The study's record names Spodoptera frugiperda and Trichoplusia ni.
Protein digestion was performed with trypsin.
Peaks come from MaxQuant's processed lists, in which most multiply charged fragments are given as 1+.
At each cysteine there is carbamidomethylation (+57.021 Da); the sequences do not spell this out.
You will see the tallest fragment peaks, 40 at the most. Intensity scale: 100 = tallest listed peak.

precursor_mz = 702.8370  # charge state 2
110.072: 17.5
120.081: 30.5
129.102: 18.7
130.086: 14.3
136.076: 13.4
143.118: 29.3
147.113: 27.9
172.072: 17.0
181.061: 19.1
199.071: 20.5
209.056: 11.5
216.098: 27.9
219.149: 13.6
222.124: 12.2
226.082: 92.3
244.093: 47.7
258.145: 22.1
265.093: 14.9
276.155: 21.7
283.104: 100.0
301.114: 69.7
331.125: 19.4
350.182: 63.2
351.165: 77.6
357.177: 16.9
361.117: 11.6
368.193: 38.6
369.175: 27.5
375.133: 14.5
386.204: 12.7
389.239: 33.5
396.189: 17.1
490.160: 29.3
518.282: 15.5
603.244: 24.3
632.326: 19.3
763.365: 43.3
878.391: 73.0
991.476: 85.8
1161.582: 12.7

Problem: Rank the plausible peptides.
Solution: {"ENGIIDMNELEK": 0.99}

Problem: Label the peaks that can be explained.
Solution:
- 147.113: y(1)
- 276.155: y(2)
- 389.239: y(3)
- 518.282: y(4)
- 632.326: y(5)
- 763.365: y(6)
- 878.391: y(7)
- 991.476: y(8)
- 1161.582: y(10)
- 244.093: b(2)
- 301.114: b(3)
- 129.102: y(1)-H2O
- 130.086: y(1)-NH3
- 258.145: y(2)-H2O
- 226.082: b(2)-H2O
- 283.104: b(3)-H2O
- 396.189: b(4)-H2O
- 216.098: a(2)
- 172.072: internal-NG
- 357.177: internal-NEL
- 361.117: internal-DMN
- 375.133: internal-MNE
- 490.160: internal-DMNE

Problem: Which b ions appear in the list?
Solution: b2 and b3.

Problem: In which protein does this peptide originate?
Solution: cysteine desulfurase (LOC118273453, A0A2H1VZL4, Spodoptera frugiperda), residues 179 to 190.

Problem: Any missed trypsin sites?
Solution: The peptide contains none.